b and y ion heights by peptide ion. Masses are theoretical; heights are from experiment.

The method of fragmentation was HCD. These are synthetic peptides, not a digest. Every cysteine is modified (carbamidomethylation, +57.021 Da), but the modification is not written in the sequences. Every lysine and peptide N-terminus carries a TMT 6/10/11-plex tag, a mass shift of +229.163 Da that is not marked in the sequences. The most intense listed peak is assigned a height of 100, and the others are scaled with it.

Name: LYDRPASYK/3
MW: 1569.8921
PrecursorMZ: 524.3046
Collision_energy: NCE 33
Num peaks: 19
270.173 2 y2^2+
313.689 2 y3^2+
343.254 17 b1
376.276 33 y1
389.226 100 b4^2+
397.734 17 y5^2+
473.271 3 b6^2+
475.785 72 y6^2+
506.318 17 b2
516.787 6 b7^2+
533.298 4 y7^2+
539.339 31 y2
598.319 6 b8^2+
614.830 20 y8^2+
621.345 45 b3
626.371 43 y3
697.408 13 y4
777.446 3 b4
794.461 49 y5

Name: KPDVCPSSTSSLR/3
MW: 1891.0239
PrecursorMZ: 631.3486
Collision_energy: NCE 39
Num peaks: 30
175.119 27 y1
288.203 2 y2
294.218 17 b1^2+
375.235 1 y3
400.258 100 b3^2+
417.719 3 y8^2+
449.792 12 b4^2+
462.267 3 y4
497.735 1 y9^2+
529.807 25 b5^2+
563.315 4 y5
578.333 1 b6^2+
587.428 12 b1
621.849 6 b7^2+
650.347 7 y6
653.309 1 y12^2+
665.365 4 b8^2+
715.889 2 b9^2+
737.379 8 y7
759.405 2 b10^2+
799.508 6 b3
802.921 1 b11^2+
834.432 28 y8
859.463 3 b12^2+
898.576 2 b4
994.462 7 y9
1058.607 1 b5
1093.531 14 y10
1208.558 1 y11
1305.610 15 y12

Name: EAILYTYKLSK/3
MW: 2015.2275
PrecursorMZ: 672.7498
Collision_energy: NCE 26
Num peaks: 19
359.213 39 b1
376.276 26 y1
430.250 28 b2
463.308 48 y2
467.328 23 y4^2+
543.334 42 b3
548.860 29 y5^2+
576.392 42 y3
599.384 38 y6^2+
656.418 57 b4
680.916 65 y7^2+
720.929 100 b8^2+
737.458 74 y8^2+
777.471 60 b9^2+
794.000 56 y9^2+
819.481 19 b5
820.987 36 b10^2+
829.518 75 y10^2+
920.529 20 b6

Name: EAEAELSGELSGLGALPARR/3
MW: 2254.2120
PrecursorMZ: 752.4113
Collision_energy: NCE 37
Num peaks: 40
175.119 63 y1
250.159 22 y4^2+
306.701 5 y5^2+
331.220 12 y2
342.219 5 y6^2+
359.213 25 b1
370.730 14 y7^2+
402.257 5 y3
427.272 11 y8^2+
430.250 14 b2
455.783 13 y9^2+
499.310 41 y4
555.841 40 y11^2+
559.292 36 b3
612.394 6 y5
620.362 5 y12^2+
630.330 36 b4
648.873 6 y13^2+
683.431 4 y6
692.389 11 y14^2+
740.453 23 y7
748.931 28 y15^2+
759.372 100 b5
813.452 4 y16^2+
848.971 13 y17^2+
853.537 3 y8
872.456 36 b6
910.558 8 y9
913.492 5 y18^2+
949.010 16 y19^2+
959.488 16 b7
997.590 10 y10
1016.510 12 b8
1041.057 15 b19^2+
1110.674 2 y11
1145.552 31 b9
1258.636 4 b10
1345.668 2 b11
1383.770 2 y14
1402.690 2 b12

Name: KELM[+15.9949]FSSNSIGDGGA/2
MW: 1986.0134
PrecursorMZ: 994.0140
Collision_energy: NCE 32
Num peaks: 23
147.076 6 y2
204.098 17 y3
319.125 9 y4
376.146 22 y5
489.230 15 y6
576.262 8 y7
587.428 23 b1
649.365 15 b7^2+
706.386 74 b8^2+
716.471 27 b2
749.902 100 b9^2+
806.444 28 b10^2+
829.555 27 b3
834.955 21 b11^2+
892.469 56 b12^2+
920.979 15 b13^2+
949.490 9 b14^2+
976.590 15 b4
1123.659 8 b5
1210.691 8 b6
1297.723 4 b7
1411.766 9 b8
1498.798 5 b9